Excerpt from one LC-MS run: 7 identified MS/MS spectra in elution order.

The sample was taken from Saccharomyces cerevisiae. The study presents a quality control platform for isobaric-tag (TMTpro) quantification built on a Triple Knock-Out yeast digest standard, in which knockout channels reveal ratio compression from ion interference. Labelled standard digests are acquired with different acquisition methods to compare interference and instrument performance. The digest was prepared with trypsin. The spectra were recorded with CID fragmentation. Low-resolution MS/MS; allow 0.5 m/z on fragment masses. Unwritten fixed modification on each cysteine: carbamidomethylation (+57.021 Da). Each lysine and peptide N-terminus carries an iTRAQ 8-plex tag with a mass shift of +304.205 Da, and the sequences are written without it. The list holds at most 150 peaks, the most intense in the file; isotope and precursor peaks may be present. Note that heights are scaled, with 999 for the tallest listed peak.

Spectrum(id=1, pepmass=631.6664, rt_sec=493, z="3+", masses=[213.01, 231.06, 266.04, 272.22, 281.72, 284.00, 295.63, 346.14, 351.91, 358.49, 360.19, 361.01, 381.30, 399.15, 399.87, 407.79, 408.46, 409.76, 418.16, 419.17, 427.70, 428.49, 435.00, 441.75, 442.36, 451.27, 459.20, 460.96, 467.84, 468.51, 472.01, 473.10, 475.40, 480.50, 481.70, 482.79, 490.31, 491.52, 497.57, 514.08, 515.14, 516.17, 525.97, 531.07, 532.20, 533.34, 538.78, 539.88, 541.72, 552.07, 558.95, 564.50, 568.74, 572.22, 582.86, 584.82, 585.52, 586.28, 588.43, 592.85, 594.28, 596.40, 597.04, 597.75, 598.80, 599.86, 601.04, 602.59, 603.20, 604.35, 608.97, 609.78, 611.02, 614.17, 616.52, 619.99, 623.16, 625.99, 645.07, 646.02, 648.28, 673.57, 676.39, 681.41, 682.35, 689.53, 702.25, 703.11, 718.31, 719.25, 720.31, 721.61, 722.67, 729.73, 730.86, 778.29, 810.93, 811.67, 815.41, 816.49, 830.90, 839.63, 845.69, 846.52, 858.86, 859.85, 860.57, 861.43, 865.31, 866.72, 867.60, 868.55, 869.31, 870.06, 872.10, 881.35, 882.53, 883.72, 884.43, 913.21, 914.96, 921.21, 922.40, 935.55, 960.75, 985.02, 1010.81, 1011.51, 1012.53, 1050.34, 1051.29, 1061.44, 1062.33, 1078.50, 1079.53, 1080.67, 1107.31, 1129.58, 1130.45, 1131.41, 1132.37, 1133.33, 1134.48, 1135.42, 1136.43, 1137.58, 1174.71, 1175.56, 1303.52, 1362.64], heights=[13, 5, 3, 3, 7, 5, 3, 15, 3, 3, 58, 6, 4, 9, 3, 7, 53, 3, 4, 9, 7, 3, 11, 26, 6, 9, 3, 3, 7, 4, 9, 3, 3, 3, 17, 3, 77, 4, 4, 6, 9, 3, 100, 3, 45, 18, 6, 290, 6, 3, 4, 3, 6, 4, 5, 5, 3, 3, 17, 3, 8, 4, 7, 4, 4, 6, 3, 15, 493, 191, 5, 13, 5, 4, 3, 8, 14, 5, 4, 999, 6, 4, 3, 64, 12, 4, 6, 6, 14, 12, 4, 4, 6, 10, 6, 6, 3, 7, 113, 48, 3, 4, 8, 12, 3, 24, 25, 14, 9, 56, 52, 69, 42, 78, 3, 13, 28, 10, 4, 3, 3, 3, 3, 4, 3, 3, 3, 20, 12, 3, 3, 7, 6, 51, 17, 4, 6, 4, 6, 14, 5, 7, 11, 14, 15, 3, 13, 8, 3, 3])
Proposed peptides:
1. REEYPVPDAPPYR: high, 99%
Backbone bonds with an ion: 6 of 12
Observed mass: 1891.977 Da
Order not fixed by the main ion series: R1-Y4, P7-D8, P10-Y12
Peak annotations: 532.20 is y4+ | 603.20 is y5+ | 815.41 is y7+ | 408.46 is y7++ | 882.53 is b4+ | 441.75 is b4++ | 490.31 is b5++ | 1078.50 is b6+ | 539.88 is b6++ | 646.02 is b8++ | 681.41 is b9++ | 859.85 is b12++ | 533.34 is y4+ M+1 | 604.35 is y5+ M+1 | 816.49 is y7+ M+1 | 883.72 is b4+ M+1 | 1079.53 is b6+ M+1

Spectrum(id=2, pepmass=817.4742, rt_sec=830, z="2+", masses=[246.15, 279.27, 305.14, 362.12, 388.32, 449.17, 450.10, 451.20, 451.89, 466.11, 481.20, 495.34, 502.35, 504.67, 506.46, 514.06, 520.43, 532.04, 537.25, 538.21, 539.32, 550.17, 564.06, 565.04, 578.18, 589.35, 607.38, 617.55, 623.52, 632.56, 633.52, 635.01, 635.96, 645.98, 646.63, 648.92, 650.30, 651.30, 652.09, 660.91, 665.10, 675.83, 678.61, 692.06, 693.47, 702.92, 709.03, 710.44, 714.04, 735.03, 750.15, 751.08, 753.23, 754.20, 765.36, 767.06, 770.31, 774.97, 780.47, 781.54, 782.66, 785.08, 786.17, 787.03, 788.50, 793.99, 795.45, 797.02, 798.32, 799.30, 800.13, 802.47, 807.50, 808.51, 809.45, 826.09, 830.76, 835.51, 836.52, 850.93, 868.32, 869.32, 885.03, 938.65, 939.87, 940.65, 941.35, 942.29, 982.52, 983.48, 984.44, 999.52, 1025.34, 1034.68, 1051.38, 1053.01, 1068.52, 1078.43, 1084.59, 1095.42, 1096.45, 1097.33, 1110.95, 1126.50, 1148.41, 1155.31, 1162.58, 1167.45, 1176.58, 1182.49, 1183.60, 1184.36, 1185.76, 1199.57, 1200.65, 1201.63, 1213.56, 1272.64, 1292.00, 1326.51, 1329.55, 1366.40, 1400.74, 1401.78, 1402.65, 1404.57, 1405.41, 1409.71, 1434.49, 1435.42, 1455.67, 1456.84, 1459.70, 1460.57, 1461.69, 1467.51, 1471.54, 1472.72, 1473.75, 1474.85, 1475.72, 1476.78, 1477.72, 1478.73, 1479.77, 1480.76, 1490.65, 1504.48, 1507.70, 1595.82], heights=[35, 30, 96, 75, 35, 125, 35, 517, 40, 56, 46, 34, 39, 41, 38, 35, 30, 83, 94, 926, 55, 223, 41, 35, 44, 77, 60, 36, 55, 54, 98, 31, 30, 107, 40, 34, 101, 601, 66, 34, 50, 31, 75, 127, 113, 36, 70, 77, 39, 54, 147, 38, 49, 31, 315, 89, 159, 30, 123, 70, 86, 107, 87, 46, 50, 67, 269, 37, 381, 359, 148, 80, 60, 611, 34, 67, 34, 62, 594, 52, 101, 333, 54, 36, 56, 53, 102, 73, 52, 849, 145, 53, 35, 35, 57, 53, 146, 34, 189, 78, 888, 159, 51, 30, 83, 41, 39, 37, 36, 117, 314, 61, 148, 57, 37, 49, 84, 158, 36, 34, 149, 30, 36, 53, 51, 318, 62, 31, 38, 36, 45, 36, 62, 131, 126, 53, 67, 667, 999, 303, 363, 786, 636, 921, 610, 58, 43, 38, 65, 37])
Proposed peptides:
1. GSTTFANISK: high, 99%
Backbone bonds with an ion: 8 of 9
Observed mass: 1632.934 Da
Order not fixed by the main ion series: N7-I8
Peak annotations: 451.20 is y1+ | 538.21 is y2+ | 765.36 is y4+ | 836.52 is y5+ | 983.48 is y6+ | 1084.59 is y7+ | 1185.76 is y8+ | 1272.64 is y9+ | 362.12 is b1+ | 449.17 is b2+ | 550.17 is b3+ | 798.32 is b5+ | 869.32 is b6+ | 1096.45 is b8+ | 1183.60 is b9+ | 1078.43 is b8-H2O+ | 770.31 is a5+ | 1068.52 is a8+ | 651.30 is y3+ or b4+ | 808.51 is precursor-H2O++ | 450.10 is b2+ M+1 | 539.32 is y2+ M+1 | 984.44 is y6+ M+1 | 1097.33 is b8+ M+1

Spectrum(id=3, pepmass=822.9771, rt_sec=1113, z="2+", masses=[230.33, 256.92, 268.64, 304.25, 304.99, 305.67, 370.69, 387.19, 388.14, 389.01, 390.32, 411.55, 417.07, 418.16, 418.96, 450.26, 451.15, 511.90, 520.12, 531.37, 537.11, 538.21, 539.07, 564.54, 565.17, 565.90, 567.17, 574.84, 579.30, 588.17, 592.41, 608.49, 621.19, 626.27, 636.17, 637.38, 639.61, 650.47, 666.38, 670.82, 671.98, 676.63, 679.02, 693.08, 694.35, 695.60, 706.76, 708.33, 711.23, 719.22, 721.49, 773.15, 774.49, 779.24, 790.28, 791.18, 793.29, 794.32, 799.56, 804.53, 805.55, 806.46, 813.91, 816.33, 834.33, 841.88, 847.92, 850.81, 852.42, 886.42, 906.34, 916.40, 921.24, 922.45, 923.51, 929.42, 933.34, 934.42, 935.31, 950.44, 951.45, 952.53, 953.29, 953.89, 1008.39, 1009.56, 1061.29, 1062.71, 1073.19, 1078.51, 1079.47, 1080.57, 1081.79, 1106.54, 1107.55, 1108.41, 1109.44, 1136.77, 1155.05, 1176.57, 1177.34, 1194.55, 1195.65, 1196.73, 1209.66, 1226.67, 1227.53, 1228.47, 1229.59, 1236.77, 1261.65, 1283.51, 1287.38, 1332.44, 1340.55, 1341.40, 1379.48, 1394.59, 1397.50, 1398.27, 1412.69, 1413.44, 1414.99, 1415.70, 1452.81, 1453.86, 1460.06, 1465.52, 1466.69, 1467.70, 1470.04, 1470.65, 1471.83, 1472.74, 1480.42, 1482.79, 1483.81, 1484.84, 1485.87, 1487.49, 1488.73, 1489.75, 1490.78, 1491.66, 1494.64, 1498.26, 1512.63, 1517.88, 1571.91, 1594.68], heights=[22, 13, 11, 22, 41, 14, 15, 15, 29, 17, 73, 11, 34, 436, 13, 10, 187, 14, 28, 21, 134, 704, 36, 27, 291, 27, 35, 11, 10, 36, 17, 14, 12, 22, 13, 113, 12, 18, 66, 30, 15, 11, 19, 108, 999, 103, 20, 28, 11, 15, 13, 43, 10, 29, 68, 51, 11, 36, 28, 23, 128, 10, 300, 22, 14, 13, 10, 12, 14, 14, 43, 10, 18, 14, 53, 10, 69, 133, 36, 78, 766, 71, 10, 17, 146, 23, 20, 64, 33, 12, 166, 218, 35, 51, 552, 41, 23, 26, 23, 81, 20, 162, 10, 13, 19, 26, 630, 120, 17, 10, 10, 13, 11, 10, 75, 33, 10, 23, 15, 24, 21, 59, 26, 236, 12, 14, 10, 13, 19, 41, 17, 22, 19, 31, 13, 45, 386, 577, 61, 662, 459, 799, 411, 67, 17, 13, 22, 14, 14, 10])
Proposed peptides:
1. LFEQEGVSK: high, 99%
Backbone bonds with an ion: 6 of 8
Observed mass: 1643.940 Da
Order not fixed by the main ion series: Q4-G6
Peak annotations: 451.15 is y1+ | 538.21 is y2+ | 637.38 is y3+ | 951.45 is y6+ | 1080.57 is y7+ | 1227.53 is y8+ | 418.16 is b1+ | 565.17 is b2+ | 1008.39 is b6+ | 1107.55 is b7+ | 1194.55 is b8+ | 1176.57 is b8-H2O+ | 390.32 is a1+ | 666.38 is a3+ | 1079.47 is a7+ | 694.35 is y4+ or b3+ | 934.42 is b5-NH3+ or y6-NH3+ | 813.91 is precursor-H2O++ | 539.07 is y2+ M+1 | 952.53 is y6+ M+1 | 1009.56 is b6+ M+1 | 1108.41 is b7+ M+1 | 1195.65 is b8+ M+1 | 1228.47 is y8+ M+1

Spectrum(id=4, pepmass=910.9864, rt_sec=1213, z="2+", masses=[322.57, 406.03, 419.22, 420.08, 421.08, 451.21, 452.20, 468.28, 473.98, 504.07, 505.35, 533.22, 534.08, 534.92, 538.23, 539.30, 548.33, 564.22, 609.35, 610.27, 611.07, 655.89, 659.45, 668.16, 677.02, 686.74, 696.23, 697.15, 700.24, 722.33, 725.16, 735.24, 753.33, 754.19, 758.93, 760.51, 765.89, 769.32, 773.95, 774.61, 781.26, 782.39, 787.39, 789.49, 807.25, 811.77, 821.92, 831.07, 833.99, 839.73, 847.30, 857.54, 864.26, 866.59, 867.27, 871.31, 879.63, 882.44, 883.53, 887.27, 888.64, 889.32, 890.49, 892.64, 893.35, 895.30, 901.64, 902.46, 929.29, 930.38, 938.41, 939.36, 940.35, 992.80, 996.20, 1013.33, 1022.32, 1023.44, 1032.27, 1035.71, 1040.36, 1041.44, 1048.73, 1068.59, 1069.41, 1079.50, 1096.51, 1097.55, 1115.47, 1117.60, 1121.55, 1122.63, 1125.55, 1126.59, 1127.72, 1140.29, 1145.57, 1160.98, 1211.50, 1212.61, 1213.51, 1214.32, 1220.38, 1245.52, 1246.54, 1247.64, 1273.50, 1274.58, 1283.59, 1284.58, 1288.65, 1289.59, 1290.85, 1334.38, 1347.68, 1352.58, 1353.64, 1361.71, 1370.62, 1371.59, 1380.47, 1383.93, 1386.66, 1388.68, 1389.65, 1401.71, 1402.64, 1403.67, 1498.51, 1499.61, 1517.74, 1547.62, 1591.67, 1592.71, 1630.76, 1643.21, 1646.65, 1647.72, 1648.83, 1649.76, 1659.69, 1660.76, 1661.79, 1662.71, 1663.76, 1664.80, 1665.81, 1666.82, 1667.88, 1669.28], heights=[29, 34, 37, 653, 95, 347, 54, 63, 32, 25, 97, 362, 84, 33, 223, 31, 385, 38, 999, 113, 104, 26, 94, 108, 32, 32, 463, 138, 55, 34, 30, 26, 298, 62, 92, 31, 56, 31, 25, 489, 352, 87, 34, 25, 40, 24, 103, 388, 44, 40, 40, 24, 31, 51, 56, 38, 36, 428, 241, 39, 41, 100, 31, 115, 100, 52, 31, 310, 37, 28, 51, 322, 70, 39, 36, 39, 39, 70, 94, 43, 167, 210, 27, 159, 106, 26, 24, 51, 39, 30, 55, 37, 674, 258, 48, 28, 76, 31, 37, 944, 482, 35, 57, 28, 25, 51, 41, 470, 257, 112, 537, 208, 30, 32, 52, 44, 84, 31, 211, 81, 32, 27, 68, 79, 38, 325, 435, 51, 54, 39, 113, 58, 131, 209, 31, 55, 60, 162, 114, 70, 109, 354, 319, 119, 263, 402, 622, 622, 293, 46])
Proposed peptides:
1. DIYGWTGDASK: high, 99%
Backbone bonds with an ion: 10 of 10
Observed mass: 1819.958 Da
Order not fixed by the main ion series: none
Peak annotations: 451.21 is y1+ | 538.23 is y2+ | 609.35 is y3+ | 781.26 is y5+ | 882.44 is y6+ | 1068.59 is y7+ | 1125.55 is y8+ | 1288.65 is y9+ | 1401.71 is y10+ | 420.08 is b1+ | 533.22 is b2+ | 696.23 is b3+ | 753.33 is b4+ | 939.36 is b5+ | 1040.36 is b6+ | 1097.55 is b7+ | 1212.61 is b8+ | 1283.59 is b9+ | 1370.62 is b10+ | 735.24 is b4-H2O+ | 1079.50 is b7-H2O+ | 1352.58 is b10-H2O+ | 505.35 is a2+ | 668.16 is a3+ | 421.08 is b1+ M+1 | 452.20 is y1+ M+1 | 534.08 is b2+ M+1 | 539.30 is y2+ M+1 | 610.27 is y3+ M+1 | 697.15 is b3+ M+1 | 754.19 is b4+ M+1 | 782.39 is y5+ M+1 | 883.53 is y6+ M+1 | 940.35 is b5+ M+1 | 1069.41 is y7+ M+1 | 1126.59 is y8+ M+1 | 1213.51 is b8+ M+1 | 1284.58 is b9+ M+1 | 1289.59 is y9+ M+1 | 1371.59 is b10+ M+1

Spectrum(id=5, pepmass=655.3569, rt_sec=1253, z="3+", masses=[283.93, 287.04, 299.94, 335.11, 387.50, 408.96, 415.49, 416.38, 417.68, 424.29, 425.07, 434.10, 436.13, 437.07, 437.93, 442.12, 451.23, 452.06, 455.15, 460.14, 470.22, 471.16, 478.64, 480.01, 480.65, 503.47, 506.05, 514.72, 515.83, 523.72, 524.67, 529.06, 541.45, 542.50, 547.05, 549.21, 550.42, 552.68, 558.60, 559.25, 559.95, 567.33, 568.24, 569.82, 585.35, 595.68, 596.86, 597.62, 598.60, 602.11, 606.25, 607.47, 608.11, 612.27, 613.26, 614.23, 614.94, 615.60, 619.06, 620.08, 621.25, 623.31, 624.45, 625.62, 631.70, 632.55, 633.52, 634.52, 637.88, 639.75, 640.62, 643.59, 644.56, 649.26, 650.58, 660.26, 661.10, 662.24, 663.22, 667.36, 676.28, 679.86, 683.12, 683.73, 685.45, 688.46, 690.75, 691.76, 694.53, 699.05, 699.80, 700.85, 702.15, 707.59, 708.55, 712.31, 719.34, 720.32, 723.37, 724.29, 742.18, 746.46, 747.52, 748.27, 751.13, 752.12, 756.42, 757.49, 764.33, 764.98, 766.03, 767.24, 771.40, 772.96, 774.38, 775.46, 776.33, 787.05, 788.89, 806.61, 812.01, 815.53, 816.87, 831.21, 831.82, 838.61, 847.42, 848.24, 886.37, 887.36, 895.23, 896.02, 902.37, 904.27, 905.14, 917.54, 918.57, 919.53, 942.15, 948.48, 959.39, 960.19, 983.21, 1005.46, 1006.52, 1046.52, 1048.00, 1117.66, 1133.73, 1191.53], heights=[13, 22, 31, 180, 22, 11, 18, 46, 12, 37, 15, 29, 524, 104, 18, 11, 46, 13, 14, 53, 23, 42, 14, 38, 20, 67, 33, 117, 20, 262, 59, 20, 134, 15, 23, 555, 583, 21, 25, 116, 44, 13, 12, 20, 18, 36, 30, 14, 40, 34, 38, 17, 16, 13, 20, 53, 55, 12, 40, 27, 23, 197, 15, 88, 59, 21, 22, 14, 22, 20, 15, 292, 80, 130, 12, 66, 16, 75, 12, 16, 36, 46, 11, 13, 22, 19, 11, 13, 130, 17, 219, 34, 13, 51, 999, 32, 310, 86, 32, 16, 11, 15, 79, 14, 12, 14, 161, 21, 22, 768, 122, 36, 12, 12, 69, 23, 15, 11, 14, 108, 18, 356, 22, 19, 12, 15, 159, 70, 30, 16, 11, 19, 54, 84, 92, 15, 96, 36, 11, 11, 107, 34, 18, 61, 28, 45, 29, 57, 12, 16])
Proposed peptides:
1. ELLNGQSAQGIITCR: high, 99%
Backbone bonds with an ion: 9 of 14
Observed mass: 1963.049 Da
Order not fixed by the main ion series: E1-N4, G5-Q6, C14-R15
Peak annotations: 335.11 is y2+ | 436.13 is y3+ | 549.21 is y4+ | 662.24 is y5+ | 719.34 is y6+ | 847.42 is y7+ | 424.29 is y7++ | 918.57 is y8+ | 1005.46 is y9+ | 774.38 is b4+ | 959.39 is b6+ | 1046.52 is b7+ | 523.72 is b7++ | 1117.66 is b8+ | 559.25 is b8++ | 623.31 is b9++ | 708.55 is b11++ | 764.98 is b12++ | 815.53 is b13++ | 514.72 is b7-H2O++ | 550.42 is b8-H2O++ | 806.61 is b13-H2O++ | 649.26 is precursor-H2O+++ | 437.07 is y3+ M+1 | 663.22 is y5+ M+1 | 720.32 is y6+ M+1 | 775.46 is b4+ M+1 | 848.24 is y7+ M+1 | 919.53 is y8+ M+1 | 1006.52 is y9+ M+1

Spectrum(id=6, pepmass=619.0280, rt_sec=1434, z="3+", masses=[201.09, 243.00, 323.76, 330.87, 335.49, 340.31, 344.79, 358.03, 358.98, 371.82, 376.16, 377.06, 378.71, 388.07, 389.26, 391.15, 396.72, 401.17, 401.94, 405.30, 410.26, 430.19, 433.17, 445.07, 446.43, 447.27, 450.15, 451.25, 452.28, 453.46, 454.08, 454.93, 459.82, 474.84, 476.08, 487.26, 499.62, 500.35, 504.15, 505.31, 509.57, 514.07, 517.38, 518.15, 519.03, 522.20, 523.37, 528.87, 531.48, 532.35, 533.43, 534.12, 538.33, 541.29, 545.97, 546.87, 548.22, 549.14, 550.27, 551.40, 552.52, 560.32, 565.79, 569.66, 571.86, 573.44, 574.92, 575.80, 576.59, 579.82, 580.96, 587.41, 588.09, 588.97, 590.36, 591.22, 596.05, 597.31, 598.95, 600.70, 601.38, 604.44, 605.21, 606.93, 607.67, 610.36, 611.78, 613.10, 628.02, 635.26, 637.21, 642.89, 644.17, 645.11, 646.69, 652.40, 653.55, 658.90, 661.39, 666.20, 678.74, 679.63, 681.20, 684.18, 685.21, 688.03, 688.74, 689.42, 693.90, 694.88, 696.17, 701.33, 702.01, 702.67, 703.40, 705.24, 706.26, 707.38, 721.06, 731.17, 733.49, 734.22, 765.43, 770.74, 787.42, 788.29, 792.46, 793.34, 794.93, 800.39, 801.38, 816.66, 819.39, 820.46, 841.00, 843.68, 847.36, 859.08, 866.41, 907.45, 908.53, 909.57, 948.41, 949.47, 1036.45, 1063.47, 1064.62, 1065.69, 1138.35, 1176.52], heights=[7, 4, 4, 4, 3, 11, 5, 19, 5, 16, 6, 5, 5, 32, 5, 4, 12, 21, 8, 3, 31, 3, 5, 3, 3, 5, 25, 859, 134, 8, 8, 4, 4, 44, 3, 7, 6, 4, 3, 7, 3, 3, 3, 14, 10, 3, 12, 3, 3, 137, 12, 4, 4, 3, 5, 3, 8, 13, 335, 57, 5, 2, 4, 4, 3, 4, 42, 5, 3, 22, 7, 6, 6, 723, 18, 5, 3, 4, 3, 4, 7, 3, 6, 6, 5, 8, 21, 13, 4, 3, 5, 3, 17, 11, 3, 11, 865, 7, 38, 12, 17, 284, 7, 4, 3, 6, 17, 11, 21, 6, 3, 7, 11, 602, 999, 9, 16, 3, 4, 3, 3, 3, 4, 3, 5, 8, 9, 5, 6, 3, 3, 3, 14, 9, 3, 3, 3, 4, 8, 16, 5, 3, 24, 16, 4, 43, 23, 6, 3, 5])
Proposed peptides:
1. AAASTLEDIEVK: high, 99%
Backbone bonds with an ion: 6 of 11
Observed mass: 1854.062 Da
Order not fixed by the main ion series: A1-L6
Peak annotations: 451.25 is y1+ | 550.27 is y2+ | 410.26 is b6++ | 948.41 is b7+ | 474.84 is b7++ | 1063.47 is b8+ | 588.97 is b9++ | 653.55 is b10++ | 702.67 is b11++ | 661.39 is y3-H2O+ | 401.17 is b6-H2O++ | 579.82 is b9-H2O++ | 693.90 is b11-H2O++ | 532.35 is b8++ or y2-H2O+ | 452.28 is y1+ M+1 | 551.40 is y2+ M+1 | 949.47 is b7+ M+1 | 1064.62 is b8+ M+1

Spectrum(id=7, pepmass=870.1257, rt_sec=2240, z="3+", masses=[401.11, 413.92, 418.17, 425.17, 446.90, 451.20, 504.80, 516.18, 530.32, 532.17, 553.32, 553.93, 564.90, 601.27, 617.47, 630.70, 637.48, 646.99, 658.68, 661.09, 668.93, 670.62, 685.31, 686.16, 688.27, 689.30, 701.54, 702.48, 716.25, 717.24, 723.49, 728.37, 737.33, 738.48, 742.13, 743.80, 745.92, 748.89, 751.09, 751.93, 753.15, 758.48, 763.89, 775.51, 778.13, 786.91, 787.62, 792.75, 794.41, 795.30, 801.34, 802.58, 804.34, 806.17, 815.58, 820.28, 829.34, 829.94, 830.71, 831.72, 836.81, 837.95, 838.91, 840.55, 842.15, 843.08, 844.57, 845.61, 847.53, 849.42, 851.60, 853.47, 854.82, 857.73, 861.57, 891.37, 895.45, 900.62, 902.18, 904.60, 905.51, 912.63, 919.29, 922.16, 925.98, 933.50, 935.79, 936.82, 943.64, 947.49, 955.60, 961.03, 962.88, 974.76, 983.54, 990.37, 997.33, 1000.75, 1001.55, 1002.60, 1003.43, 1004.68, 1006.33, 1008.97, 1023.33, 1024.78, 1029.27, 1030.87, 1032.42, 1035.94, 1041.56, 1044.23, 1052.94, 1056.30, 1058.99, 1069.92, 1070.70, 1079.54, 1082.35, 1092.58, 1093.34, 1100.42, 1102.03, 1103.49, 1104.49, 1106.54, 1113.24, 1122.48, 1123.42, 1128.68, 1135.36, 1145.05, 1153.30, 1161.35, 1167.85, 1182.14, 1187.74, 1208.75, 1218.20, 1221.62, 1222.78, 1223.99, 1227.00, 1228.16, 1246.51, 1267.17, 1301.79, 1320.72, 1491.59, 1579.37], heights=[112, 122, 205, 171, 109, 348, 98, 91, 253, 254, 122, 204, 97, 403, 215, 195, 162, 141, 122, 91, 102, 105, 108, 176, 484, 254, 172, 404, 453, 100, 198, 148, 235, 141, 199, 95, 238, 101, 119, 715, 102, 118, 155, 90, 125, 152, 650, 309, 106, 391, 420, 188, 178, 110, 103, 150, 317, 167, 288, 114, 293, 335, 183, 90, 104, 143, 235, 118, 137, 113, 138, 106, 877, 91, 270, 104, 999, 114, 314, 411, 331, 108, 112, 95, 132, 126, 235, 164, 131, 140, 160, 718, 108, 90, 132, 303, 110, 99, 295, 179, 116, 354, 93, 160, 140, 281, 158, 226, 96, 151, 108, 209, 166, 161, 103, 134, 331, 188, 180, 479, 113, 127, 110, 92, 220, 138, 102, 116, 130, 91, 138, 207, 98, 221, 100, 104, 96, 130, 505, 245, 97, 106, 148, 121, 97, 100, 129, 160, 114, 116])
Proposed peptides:
1. VQDDEVGDGTTSVTVLSAELLR: fairly high, 90%
Backbone bonds with an ion: 10 of 21
Observed mass: 2607.355 Da
Order not fixed by the main ion series: V1-Q2, D3-E5, G7-V13, L20-R22
Peak annotations: 530.32 is y4+ | 601.27 is y5+ | 688.27 is y6+ | 801.34 is y7+ | 1001.55 is y9+ | 532.17 is b2+ | 891.37 is b5+ | 990.37 is b6+ | 804.34 is b13++ | 854.82 is b14++ | 904.60 is b15++ | 961.03 is b16++ | 1004.68 is b17++ | 1104.49 is b19++ | 702.48 is b11-H2O++ | 795.30 is b13-H2O++ | 895.45 is b15-H2O++ | 401.11 is y3+ or y7++ | 689.30 is y6+ M+1 | 1002.60 is y9+ M+1